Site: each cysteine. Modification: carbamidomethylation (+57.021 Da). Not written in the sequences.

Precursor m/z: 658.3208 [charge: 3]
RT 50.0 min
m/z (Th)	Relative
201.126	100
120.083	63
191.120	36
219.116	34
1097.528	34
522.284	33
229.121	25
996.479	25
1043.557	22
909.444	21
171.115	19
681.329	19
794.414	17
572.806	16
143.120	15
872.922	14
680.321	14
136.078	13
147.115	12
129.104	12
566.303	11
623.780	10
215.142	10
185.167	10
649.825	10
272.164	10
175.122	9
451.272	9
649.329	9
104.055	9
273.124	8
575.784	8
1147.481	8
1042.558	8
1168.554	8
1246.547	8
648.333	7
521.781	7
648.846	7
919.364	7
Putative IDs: {"DLGNTLIVVEHDEDTM(+15.99)R": 0.90}
PTMs: oxidation on M16
Mass error: +10.0 ppm
Neutral mass: 1971.941 Da
Ion assignments:
y1 175.122
y7 919.364
y9 1147.481
y10 1246.547
y10 2+ 623.780
y11 2+ 680.321
y15 2+ 872.922
b2 229.121
a2 201.126
GNT internal 273.124
immonium M 104.055

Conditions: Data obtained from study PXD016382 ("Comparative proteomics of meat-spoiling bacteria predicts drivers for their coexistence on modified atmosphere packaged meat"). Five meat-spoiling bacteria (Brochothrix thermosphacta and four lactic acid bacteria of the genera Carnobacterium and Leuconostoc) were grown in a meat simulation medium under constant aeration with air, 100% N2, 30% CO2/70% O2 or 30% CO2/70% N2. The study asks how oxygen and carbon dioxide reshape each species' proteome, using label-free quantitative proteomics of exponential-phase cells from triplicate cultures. Sample details: material: bacterial cells; medium: meat simulation medium; time: exponential growth phase. The protease here was trypsin. These are HCD spectra acquired on Q Exactive HF-X.